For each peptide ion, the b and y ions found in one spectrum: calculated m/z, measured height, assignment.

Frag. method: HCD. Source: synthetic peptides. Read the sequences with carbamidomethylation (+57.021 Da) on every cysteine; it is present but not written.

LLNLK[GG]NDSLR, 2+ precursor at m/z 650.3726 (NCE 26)
175.119 90 y1
227.175 250 b2
288.203 30 y2
341.218 330 b3
375.235 130 y3
423.725 40 y6²⁺
454.302 90 b4
480.267 140 y7²⁺
490.262 90 y4
537.289 999 y8²⁺
593.831 380 y9²⁺
604.305 460 y5
696.440 140 b5
810.483 30 b6
846.443 599 y6
925.510 50 b7
959.527 320 y7
1073.570 629 y8
1125.626 50 b9
1186.654 20 y9

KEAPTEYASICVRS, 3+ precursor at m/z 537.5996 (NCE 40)
106.050 40 y1
258.145 40 b2
261.129 40 y4²⁺
262.151 110 y2
317.671 30 y5²⁺
329.182 190 b3
361.219 210 y3
426.235 20 b4
521.250 999 y4
527.282 80 b5
634.334 480 y5
656.325 689 b6
721.366 909 y6
792.403 430 y7
819.388 230 b7
890.425 40 b8
955.467 120 y8
977.457 20 b9

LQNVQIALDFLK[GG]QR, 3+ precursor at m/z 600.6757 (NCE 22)
175.119 40 y1
242.150 390 b2
273.161 10 y3²⁺
303.178 110 y2
329.703 40 y4²⁺
356.193 70 b3
403.238 100 y5²⁺
455.261 130 b4
460.751 70 y6²⁺
517.293 80 y7²⁺
545.315 310 y3
552.812 80 y8²⁺
583.320 110 b5
609.354 60 y9²⁺
658.399 180 y4
673.383 170 y10²⁺
696.404 130 b6
722.917 160 y11²⁺
749.425 20 b12²⁺
767.441 150 b7
779.939 999 y12²⁺
805.468 130 y5
843.968 140 y13²⁺
880.525 40 b8
920.495 270 y6
995.552 120 b9
1033.579 140 y7
1104.616 100 y8
1142.620 60 b10
1217.700 30 y9
1345.759 10 y10

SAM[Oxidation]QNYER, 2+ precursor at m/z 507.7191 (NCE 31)
159.076 999 b2
175.119 719 y1
428.685 569 y6²⁺
467.225 490 y3
581.268 599 y4
709.326 769 y5
856.362 340 y6

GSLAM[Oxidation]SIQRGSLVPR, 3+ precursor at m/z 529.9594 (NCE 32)
145.061 30 b2
175.119 20 y1
258.145 80 b3
272.172 40 y2
329.182 20 b4
371.240 20 y3
392.743 60 y7²⁺
456.772 110 y8²⁺
484.324 20 y4
513.314 100 y9²⁺
556.830 539 y10²⁺
571.356 20 y5
628.378 50 y6
630.348 619 y11²⁺
665.867 999 y12²⁺
722.409 180 y13²⁺

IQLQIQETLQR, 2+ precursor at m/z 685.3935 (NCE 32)
175.119 100 y1
242.150 999 b2
303.178 70 y2
355.234 190 b3
416.262 60 y3
483.293 100 b4
517.309 160 y4
564.822 10 y9²⁺
596.377 20 b5
646.352 170 y5
774.410 430 y6
887.495 490 y7
1015.553 360 y8
1128.637 629 y9
1256.696 10 y10

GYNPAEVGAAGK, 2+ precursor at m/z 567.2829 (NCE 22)
204.134 30 y2
221.092 280 b2
275.171 30 y3
335.135 340 b3
346.208 10 y4
400.219 260 y9²⁺
403.230 80 y5
432.188 20 b4
457.241 779 y10²⁺
502.298 80 y6
503.225 10 b5
631.341 70 y7
702.378 60 y8
731.336 20 b7
799.431 999 y9
913.474 160 y10

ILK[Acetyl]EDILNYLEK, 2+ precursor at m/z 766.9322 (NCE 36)
147.113 280 y1
227.175 440 b2
276.155 410 y2
389.239 529 y3
397.281 669 b3
504.274 150 y8²⁺
526.324 40 b4
552.303 669 y4
641.350 260 b5
653.848 70 y10²⁺
666.346 749 y5
754.435 110 b6
779.430 739 y6
892.514 360 y7
1007.541 849 y8
1136.583 999 y9
1144.625 20 b9
1306.689 440 y10
1419.773 60 y11

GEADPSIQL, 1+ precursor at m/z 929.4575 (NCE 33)
187.071 549 b2
258.108 260 b3
260.160 480 y2
373.135 579 b4
373.245 190 y3
460.277 50 y4
470.188 150 b5
557.220 440 b6
557.329 999 y5
670.304 829 b7
798.363 120 b8

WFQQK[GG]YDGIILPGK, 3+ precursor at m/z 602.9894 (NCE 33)
147.113 60 y1
204.134 110 y2
301.187 999 y3
334.155 70 b2
414.271 190 y4
462.214 40 b3
527.355 140 y5
590.272 50 b4
640.439 30 y6
697.461 120 y7
812.488 110 y8
832.410 30 b5
975.551 60 y9
1167.522 10 b8

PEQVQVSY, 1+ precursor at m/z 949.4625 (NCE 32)
227.103 210 b2
269.113 50 y2
355.161 999 b3
454.230 430 b4
496.240 30 y4
582.288 340 b5
681.357 190 b6
768.389 20 b7

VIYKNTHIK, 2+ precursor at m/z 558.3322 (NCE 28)
147.113 310 y1
213.160 380 b2
260.197 220 y2
428.737 310 b7²⁺
452.256 789 y7²⁺
485.279 100 b8²⁺
508.798 380 y8²⁺
612.346 200 y5
740.441 290 y6
856.468 290 b7
903.505 999 y7

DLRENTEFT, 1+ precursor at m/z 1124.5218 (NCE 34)
229.118 110 b2
267.134 40 y2
385.219 180 b3
514.262 90 b4
611.267 60 y5
628.305 60 b5
729.353 30 b6
858.395 280 b7
896.411 50 y7
1005.464 120 b8
1009.495 999 y8

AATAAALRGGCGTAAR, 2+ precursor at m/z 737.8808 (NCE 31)
143.081 90 b2
175.119 639 y1
244.129 260 b3
246.156 70 y2
315.166 130 b4
386.203 110 b5
457.241 320 b6
616.320 90 y13²⁺
666.844 90 y14²⁺
726.426 340 b8
749.336 999 y8
1158.568 260 b13
1229.606 110 b14
1300.643 529 b15